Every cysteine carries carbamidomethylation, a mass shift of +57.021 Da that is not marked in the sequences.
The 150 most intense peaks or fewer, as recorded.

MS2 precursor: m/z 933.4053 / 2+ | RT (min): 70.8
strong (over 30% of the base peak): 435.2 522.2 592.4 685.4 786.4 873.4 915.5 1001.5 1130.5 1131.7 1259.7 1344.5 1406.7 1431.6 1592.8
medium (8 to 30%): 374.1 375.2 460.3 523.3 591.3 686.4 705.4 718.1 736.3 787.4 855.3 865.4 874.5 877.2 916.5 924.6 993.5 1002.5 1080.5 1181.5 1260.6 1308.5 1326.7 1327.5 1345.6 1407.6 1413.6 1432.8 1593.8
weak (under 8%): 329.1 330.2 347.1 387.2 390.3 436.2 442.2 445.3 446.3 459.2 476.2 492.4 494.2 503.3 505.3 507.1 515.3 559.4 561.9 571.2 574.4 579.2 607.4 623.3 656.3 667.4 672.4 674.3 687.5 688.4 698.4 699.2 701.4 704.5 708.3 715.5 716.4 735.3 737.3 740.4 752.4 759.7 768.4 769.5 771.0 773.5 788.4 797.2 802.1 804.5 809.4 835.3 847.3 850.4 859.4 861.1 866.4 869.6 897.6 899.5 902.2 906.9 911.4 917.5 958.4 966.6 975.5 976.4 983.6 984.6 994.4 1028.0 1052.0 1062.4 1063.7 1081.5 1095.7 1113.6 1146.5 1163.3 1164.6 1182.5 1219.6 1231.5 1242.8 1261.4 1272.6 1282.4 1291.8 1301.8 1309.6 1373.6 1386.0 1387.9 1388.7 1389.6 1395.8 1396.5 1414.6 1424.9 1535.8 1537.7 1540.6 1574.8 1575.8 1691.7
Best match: LCGEFEEQSTYSPYR, probability 50%; else ICGEFEEQSTYSPYR, probability 50%
These differ only by I and L, which have the same mass.
Assigned peaks (best match): y3 435.2, y3 iso1 436.2, b4-H2O 442.2, b4 460.3, y4-NH3 505.3, y4 522.2, y4 iso1 523.3, a5 579.2, b5 607.4, y5-H2O 667.4, y5 685.4, y5 iso1 686.4, a6 708.3, b6 736.3, b6 iso1 737.3, y6 786.4, y6 iso1 787.4, b7-H2O 847.3, y7-H2O 855.3, b7 865.4, b7 iso1 866.4, y7 873.4, y7 iso1 874.5, y14^2+ 877.2, precursor-H2O^2+ 924.6, b8-H2O 975.5, b8-NH3 976.4, y8-H2O 983.6, b8 993.5, b8 iso1 994.4, y8 1001.5, y8 iso1 1002.5, b9-H2O 1062.4, b9 1080.5, b9 iso1 1081.5, y9 1130.5, y9 iso1 1131.7, b10 1181.5, b10 iso1 1182.5, y10 1259.7, y10 iso1 1260.6, b11-H2O 1326.7, b11 1344.5, b11 iso1 1345.6, y11-H2O 1388.7, y11-NH3 1389.6, y11 1406.7, y11 iso1 1407.6, b12-H2O 1413.6, b12 1431.6, y12 1535.8, y13 1592.8, y13 iso1 1593.8, b14 1691.7

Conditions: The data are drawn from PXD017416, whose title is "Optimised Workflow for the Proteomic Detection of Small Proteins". Sample origin: Bacillus subtilis subsp. subtilis str. 168. Sample conditions: strain: 168 trp+; material: cells; extract: trypsin digest; method: LTQ Orbitrap Elite, CID. The peptides result from digestion with trypsin. The fragments were produced by CID. Fragment tolerance: 0.5 m/z.